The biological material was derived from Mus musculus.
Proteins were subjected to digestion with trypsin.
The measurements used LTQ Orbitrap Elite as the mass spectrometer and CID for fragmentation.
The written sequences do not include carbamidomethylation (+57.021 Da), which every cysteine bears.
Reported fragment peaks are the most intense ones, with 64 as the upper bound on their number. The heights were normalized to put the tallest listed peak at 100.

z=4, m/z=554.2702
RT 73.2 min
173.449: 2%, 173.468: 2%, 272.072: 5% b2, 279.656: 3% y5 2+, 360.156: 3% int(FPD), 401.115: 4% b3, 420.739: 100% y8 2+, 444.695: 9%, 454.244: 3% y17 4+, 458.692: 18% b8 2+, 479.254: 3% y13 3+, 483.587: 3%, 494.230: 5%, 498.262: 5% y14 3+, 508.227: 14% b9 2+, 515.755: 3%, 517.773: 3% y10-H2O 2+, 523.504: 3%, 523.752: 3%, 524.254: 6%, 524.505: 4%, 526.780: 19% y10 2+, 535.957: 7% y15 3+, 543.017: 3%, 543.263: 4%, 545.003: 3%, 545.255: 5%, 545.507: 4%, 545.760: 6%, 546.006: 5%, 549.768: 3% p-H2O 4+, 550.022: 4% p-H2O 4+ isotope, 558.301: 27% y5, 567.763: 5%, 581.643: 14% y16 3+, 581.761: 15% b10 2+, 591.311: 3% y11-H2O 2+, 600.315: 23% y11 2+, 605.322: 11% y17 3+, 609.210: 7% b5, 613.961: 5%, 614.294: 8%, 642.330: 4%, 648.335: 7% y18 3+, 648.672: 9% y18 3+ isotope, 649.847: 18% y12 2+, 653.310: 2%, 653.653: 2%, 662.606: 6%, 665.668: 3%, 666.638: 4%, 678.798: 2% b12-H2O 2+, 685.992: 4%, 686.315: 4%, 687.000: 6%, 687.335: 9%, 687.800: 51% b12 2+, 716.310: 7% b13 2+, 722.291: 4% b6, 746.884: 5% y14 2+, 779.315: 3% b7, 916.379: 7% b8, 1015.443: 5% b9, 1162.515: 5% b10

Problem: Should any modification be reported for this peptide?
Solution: Yes: cyclisation to pyroglutamate on the N-terminus.

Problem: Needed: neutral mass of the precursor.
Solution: Taking the proton mass 1.00728 off the m/z and then multiplying by 4 gives 2213.052 Da.

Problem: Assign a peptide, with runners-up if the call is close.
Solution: [Gln->pyro-Glu]-QCEAHLGHVFPDGPKPTGQR
Confidence: high